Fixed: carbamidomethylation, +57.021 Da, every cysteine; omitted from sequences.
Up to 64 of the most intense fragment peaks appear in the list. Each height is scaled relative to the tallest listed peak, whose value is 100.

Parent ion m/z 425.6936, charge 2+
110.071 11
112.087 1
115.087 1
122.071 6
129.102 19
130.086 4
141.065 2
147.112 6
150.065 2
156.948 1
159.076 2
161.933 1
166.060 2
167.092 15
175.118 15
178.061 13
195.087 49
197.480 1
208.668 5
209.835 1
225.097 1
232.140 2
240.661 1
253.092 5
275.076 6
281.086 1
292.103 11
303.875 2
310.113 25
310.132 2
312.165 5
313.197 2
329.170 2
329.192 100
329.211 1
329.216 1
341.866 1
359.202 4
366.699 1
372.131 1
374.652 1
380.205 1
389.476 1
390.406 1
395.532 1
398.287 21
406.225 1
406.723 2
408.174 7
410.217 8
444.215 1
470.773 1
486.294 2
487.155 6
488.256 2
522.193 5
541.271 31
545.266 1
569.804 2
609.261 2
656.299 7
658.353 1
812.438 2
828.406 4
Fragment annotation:
110.071,imm(H)
112.087,imm(R-NH3)
167.092,a2
175.118,y1
195.087,b2
225.097,int(HD-CO)
232.140,y2
253.092,int(HD)
292.103,b3-H2O
310.113,b3
312.165,y3-NH3
329.192,y3
444.215,y4
522.193,b5
541.271,y5
656.299,y6
Leading candidate: GHDPDPGR 0.99
Molecular formula: C34H51N13O13
Monoisotopic mass: 849.3729 Da
Precursor error: -0.3 ppm
Cleavages seen: 6 of 7
Measured neutral mass: 849.373 Da
Residues the ladder does not order: G1-H2

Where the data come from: The sample was sourced from Homo sapiens. The sample: material: right atrium biopsy; clinical group: mitral valve regurgitation; fraction: 12. Enzymatic digestion was performed using trypsin. The fragmentation method was HCD, and the measurements were made on Q Exactive.